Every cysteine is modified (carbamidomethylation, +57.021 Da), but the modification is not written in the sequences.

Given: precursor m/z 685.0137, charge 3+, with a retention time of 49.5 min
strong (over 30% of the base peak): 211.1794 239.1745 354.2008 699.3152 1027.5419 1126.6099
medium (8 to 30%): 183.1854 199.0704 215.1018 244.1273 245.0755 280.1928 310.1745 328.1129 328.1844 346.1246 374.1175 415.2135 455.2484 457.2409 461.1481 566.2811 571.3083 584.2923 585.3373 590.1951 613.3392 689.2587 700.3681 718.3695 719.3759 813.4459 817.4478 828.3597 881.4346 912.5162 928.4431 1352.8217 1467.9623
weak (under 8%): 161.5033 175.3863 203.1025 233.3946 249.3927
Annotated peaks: 310.1745: y2, 457.2409: y3, 585.3373: y4, 700.3681: y5, 813.4459: y6, 912.5162: y7, 1027.5419: y8, 1126.6099: y9, 613.3392: y10^2+, 239.1745: b2, 354.2008: b3, 455.2484: b4, 584.2923: b5, 699.3152: b6, 828.3597: b7, 566.2811: b5-H2O, 211.1794: a2, 215.1018: internal-VD, 244.1273: internal-DK, 245.0755: internal-ED, 328.1129: internal-DTE-H2O, 328.1844: internal-EVV, 346.1246: internal-DTE, 374.1175: internal-EDE, 461.1481: internal-DTED
Rank 1: [+26.0157]-IVDTEDEVVDVLDKFYK
ID confidence: 90%
Lower-ranked matches: -
Modifications: an acetaldehyde adduct on the N-terminus
Calculated mass: 2052.0303 Da
Matched intensity: 78%
Bonds covered: 14 of 16
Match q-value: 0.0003
Observed mass: 2052.019 Da
Order not fixed by the main ion series: I1-V2, Y16-K17

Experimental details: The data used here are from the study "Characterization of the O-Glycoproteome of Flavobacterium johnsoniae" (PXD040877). The sample was prepared from Flavobacterium johnsoniae UW101. Conditions of this sample: strain: UW101; material: soluble fraction; extract: SDS-PAGE gel bands, trypsin digest. Proteins were subjected to digestion with trypsin. Analysis was carried out on Orbitrap Fusion Lumos.